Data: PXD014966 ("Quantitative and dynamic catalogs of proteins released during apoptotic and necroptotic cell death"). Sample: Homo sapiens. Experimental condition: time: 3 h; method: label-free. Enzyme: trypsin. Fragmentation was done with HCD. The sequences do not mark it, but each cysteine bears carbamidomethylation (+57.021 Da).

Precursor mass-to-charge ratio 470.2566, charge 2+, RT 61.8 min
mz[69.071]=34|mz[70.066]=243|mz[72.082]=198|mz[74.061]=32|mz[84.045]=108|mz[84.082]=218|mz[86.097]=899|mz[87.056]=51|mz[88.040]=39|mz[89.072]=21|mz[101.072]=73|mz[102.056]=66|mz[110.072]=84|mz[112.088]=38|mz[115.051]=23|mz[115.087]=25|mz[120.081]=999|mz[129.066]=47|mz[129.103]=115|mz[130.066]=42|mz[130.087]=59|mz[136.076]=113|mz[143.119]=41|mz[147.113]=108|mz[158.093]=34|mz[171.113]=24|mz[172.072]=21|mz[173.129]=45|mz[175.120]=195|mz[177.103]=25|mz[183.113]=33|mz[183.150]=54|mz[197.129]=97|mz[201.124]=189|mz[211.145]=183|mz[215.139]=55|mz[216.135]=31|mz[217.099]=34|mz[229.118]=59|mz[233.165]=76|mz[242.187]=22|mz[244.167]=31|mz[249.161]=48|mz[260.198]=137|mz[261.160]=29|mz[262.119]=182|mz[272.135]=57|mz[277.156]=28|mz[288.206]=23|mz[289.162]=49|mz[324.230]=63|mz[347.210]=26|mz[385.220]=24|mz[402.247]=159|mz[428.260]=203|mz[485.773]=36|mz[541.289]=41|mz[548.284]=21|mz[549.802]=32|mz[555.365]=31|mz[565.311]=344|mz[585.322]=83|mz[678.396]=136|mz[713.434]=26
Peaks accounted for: 86.10 is L/I immonium, 87.06 is a2, 112.09 is R-NH3 immonium, 115.05 is b2, 120.08 is F immonium, 136.08 is Y immonium, 158.09 is y1-NH3, 175.12 is y1, 233.17 is internal-FL-CO, 249.16 is internal-LY-CO, 261.16 is internal-FL, 262.12 is b3, 272.14 is y2-NH3, 277.16 is internal-LY, 289.16 is y2, 385.22 is y3-NH3, 402.25 is y3, 548.28 is y4-NH3, 565.31 is y4, 678.40 is y5
Peptide matches:
- GGFLYLNR 99%
Modifications: none
Molecular formula: C44H66N12O11
Theoretical neutral mass: 938.4974 Da
Explained intensity: 53%
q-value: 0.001
From protein: Tyrosine-protein kinase BAZ1B (BAZ1B, Q9UIG0)
Residues the ladder does not order: none